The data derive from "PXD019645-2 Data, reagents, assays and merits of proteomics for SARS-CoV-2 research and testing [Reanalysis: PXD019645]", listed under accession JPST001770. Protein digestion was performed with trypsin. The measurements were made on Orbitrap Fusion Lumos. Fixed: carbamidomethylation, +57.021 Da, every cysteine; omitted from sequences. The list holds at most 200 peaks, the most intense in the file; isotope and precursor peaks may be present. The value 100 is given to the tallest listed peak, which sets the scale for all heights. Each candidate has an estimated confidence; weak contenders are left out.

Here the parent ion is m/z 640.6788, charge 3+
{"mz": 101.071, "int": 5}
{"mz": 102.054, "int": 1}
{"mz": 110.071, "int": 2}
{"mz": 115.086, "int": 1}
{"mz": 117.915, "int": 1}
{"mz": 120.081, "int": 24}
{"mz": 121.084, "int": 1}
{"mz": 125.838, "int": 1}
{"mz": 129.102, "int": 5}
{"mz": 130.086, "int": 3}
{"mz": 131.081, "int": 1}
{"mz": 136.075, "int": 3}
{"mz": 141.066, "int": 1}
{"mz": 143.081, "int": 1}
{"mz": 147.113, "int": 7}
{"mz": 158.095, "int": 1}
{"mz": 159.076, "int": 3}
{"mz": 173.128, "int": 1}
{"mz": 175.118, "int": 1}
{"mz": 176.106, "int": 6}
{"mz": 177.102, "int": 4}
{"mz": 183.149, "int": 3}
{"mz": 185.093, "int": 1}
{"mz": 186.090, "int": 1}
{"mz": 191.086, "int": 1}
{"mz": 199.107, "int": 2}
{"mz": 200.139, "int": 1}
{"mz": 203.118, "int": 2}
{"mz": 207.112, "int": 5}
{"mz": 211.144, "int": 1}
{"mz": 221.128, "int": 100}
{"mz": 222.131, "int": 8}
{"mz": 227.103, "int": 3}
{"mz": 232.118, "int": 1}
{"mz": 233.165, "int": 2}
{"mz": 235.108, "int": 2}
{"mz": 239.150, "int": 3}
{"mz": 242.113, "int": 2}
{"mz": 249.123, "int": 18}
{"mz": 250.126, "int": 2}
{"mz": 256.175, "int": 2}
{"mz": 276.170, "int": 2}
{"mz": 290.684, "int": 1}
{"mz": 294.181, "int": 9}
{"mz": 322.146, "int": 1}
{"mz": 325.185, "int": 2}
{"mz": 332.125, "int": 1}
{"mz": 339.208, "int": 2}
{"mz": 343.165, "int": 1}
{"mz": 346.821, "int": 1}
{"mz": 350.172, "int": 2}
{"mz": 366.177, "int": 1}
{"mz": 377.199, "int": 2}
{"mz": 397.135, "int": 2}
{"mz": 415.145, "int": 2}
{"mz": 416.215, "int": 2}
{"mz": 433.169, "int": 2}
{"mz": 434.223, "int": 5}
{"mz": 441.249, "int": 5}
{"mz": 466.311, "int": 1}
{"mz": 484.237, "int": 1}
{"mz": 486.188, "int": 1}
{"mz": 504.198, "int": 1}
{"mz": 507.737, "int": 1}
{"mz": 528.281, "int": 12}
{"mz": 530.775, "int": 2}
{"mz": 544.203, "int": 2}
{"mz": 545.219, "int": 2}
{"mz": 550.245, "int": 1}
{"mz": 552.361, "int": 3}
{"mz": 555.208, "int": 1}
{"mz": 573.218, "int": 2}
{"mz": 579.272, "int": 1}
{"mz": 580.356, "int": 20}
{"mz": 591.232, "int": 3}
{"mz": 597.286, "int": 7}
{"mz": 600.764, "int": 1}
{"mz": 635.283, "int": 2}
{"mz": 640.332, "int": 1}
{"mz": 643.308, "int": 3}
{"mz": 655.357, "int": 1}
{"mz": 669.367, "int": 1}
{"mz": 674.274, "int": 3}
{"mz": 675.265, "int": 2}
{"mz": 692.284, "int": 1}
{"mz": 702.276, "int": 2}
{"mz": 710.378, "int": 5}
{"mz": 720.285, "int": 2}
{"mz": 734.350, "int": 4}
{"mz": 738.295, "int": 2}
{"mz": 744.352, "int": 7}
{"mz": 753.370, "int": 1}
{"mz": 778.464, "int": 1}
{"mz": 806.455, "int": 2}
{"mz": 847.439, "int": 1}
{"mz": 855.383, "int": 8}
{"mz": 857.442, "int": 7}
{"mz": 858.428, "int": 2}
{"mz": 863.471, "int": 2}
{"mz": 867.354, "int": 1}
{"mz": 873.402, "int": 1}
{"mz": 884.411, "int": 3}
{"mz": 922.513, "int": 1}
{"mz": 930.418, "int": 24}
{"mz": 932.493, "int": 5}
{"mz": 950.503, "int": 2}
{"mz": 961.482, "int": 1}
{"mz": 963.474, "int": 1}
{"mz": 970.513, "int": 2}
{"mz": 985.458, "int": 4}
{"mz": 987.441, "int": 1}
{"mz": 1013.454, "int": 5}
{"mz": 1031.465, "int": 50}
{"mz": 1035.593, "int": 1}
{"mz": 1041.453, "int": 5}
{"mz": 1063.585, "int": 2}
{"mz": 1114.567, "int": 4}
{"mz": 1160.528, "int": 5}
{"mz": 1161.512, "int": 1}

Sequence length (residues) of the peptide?
Peptide length = 17 residues.

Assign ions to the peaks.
[(147.113, "y1 +K"), (377.199, "y3 +TE"), (434.223, "y4 +G"), (597.286, "y5 +Y"), (710.378, "y6 +L"), (857.442, "y7 +F"), (970.513, "y8 +L"), (1114.567, "y10 +GS"), (256.175, "b2 +VR"), (466.311, "b4 +PL"), (580.356, "b5 +N"), (290.684, "b5++"), (339.208, "b6++ +P"), (806.455, "b7 +E"), (863.471, "b8 +G"), (950.503, "b9 +S"), (1063.585, "b10 +L"), (129.102, "y1-H2O"), (130.086, "y1-NH3"), (416.215, "y4-H2O"), (579.272, "y5-H2O"), (239.150, "b2-NH3"), (120.081, "b2-NH3++"), (932.493, "b9-H2O"), (552.361, "a5"), (922.513, "a9"), (1035.593, "a10"), (325.185, "internal PLN"), (484.237, "internal PEGSL"), (102.054, "imm. E"), (136.075, "imm. Y")]

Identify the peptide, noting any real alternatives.
VRPLNPEGSLFLYGTEK (prob. 99%)

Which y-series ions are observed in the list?
y1, y3, y4, y5, y6, y7, y8 and y10.

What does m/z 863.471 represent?
That peak, m/z 863.471, is b8: the first 8 residues (VRPLNPEG), charge 1+.

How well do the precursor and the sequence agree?
Referenced to the computed m/z of 640.6790, the error is -0.4 ppm.

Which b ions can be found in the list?
b2, b4, b5, b6, b7, b8, b9 and b10.